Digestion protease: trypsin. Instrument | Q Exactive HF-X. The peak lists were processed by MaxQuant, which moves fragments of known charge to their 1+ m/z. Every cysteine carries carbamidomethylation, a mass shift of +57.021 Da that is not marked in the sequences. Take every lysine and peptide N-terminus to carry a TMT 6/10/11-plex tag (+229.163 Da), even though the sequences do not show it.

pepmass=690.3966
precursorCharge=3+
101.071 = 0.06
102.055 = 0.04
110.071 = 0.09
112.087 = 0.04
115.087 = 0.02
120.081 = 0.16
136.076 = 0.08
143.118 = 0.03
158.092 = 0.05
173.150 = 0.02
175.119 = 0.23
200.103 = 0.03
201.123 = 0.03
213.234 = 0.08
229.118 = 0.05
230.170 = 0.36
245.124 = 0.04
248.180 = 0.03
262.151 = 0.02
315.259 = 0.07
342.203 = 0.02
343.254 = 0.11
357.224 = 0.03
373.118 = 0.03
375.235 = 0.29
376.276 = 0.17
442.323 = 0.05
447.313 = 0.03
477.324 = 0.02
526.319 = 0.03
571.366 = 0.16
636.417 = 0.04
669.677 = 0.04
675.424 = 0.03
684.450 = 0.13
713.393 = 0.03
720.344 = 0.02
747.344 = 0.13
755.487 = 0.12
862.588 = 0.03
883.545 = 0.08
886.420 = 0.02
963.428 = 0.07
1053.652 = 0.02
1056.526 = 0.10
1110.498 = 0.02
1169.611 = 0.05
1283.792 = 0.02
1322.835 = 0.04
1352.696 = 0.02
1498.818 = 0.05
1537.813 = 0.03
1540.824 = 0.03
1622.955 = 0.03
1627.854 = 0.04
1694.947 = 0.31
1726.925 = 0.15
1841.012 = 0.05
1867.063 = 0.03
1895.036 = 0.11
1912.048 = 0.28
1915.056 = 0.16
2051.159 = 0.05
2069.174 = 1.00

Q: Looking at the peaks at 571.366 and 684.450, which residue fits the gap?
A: The separation is 113.084, consistent with leucine or isoleucine (L/I) at residue mass 113.084.

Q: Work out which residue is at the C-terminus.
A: R (arginine).

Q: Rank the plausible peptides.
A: IVELAQLGIRPCDISR (99%)

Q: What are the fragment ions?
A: 2069.174 [precursor], 230.170 [tag ion], 1694.947 [b13], 375.235 [y3], 175.119 [y1], 571.366 [b3], 1726.925 [y15], 747.344 [y6], 684.450 [b4], 755.487 [b5], 343.254 [b1], 1056.526 [y9-17], 883.545 [b6], 315.259 [a1], 101.071 [Q immonium], 1498.818 [y13], 158.092 [y1-17], 229.118 [internal-VE], 1169.611 [y10-17], 442.323 [b2], 112.087 [R-17 immonium], 102.055 [E immonium], 1627.854 [y14], 1322.835 [b10], 245.124 [y2-17], 357.224 [y3-18], 373.118 [internal-PCD], 201.123 [internal-IS], 200.103 [internal-AQ], 886.420 [y7-17], 262.151 [y2], 342.203 [internal-VEL], 1053.652 [b8]

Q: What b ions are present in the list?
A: b1, b2, b3, b4, b5, b6, b8, b10 and b13.

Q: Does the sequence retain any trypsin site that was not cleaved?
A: No missed cleavages.

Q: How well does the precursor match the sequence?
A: The m/z should be 690.3961 in theory, so the error is +0.7 ppm.

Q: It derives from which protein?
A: Paired box protein Pax-1 (PAX1, P15863), residues 123 to 138; it is shared, with other genes numbering 1.